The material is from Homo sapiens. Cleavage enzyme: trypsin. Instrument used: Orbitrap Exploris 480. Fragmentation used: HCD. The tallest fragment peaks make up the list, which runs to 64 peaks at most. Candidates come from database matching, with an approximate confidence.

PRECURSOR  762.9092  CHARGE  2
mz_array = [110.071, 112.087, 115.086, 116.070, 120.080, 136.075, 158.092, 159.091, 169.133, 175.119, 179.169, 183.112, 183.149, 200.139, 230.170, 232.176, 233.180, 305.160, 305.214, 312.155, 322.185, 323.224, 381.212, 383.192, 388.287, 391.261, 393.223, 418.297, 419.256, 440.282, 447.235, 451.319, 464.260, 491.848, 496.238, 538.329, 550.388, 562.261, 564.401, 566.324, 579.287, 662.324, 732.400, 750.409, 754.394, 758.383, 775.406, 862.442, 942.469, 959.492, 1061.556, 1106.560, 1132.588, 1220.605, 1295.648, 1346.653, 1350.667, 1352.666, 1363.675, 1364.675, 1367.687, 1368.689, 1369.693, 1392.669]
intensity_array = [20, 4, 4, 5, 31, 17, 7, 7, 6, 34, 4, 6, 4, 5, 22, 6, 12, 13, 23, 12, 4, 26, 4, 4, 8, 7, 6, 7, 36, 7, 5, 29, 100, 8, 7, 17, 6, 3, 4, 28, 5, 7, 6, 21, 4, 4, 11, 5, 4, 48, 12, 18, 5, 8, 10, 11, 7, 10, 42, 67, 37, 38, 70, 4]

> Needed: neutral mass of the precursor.
(m/z − 1.00728) × 2 = 1523.804 Da.

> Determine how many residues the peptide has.
A total of 11 residues.

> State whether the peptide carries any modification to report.
Yes. The peptide carries the following: a TMTpro tag on the N-terminus.

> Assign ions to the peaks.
[(175.119, "y1 +R"), (322.185, "y2 +F"), (393.223, "y3 +A"), (464.260, "y4 +A"), (579.287, "y5 +D"), (775.406, "y7 +PV"), (862.442, "y8 +S"), (959.492, "y9 +P"), (1106.560, "y10 +F"), (419.256, "b1 +(tmtpro)-N"), (566.324, "b2 +F"), (750.409, "b4 +PS"), (1061.556, "b7 +PVD"), (1132.588, "b8 +A"), (158.092, "y1-NH3"), (305.160, "y2-NH3"), (447.235, "y4-NH3"), (562.261, "y5-NH3"), (758.383, "y7-NH3"), (942.469, "y9-NH3"), (732.400, "b4-H2O"), (391.261, "a1"), (538.329, "a2"), (754.394, "prec-NH3++"), (312.155, "int PVD"), (381.212, "int PSPV"), (383.192, "int PVDA"), (496.238, "int PSPVD"), (112.087, "immonium R-NH3"), (120.080, "immonium F"), (305.214, "tag ion")]

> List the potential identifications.
* (tmtpro)-NFPSPVDAAFR 99%

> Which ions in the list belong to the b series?
b1, b2, b4, b7 and b8.

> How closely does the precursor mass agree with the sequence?
Using the theoretical m/z of 762.9101, one obtains an error of -1.2 ppm.

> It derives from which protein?
Hemopexin (HPX, P02790), residues 92 to 102.

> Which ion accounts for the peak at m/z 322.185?
The peak at m/z 322.185 is y2: the last 2 residues (FR), charge 1+.